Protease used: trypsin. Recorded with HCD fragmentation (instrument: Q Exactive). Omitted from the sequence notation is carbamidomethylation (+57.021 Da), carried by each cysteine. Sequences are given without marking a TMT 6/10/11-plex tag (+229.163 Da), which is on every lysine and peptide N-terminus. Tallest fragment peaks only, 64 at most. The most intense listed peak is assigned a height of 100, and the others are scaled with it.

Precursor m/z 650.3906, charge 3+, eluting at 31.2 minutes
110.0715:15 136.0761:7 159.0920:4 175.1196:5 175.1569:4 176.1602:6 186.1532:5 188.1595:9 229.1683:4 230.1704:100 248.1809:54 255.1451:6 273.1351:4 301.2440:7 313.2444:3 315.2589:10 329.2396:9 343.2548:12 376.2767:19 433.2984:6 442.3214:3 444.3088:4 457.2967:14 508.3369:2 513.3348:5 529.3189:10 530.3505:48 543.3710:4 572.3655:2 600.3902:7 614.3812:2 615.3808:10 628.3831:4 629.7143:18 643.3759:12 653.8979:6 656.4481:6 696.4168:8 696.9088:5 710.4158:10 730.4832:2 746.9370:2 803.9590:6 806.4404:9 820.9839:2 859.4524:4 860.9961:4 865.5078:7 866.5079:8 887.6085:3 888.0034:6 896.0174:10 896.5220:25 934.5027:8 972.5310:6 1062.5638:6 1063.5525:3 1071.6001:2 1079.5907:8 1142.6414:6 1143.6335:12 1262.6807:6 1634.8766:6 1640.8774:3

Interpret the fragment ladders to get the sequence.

With m/z 650.3906 and charge 3+, the precursor has a neutral mass of 1948.150 Da.

y fragments, read from the C-terminus, starting with one water and one proton (19.018):
y1 376.2767: +357.2589 = K(+229.16)
y2 433.2984: +57.0217 = G
y3 530.3505: +97.0521 = P
y4 887.6085: +357.2580 = K(+229.16)
From the last y ion to the intact peptide (MH+): 1061.55 = a stretch that the mass alone does not identify

In the b series, reading runs from the N-terminus and begins at a proton (1.007):
b1 343.2548: +342.2475 = L/I with the terminal +229.16
b2 457.2967: +114.0419 = N
b3 643.3759: +186.0792 = W
b4 806.4404: +163.0645 = Y
b5 934.5027: +128.0623 = Q
b6 1062.5638: +128.0611 = Q

Peptide: LNWYQQKPGK | calculated mass: 1948.150 Da. Telling L from I takes more than these masses.

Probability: 0.99
Fragment matches: 136.0761 = immonium Y | 159.0920 = immonium W | 230.1704 = intact tag | 315.2589 = a1+ | 343.2548 = b1+ | 376.2767 = y1+ | 433.2984 = y2+ | 444.3088 = y4++ | 457.2967 = b2+ | 508.3369 = y5++ | 530.3505 = y3+ | 572.3655 = y6++ | 614.3812 = internal QQK | 615.3808 = a3+ | 643.3759 = b3+ | 653.8979 = y7++ | 710.4158 = b7++ | 746.9370 = y8++ | 803.9590 = y9++ | 806.4404 = b4+ | 887.6085 = y4+ | 934.5027 = b5+ | 1062.5638 = b6+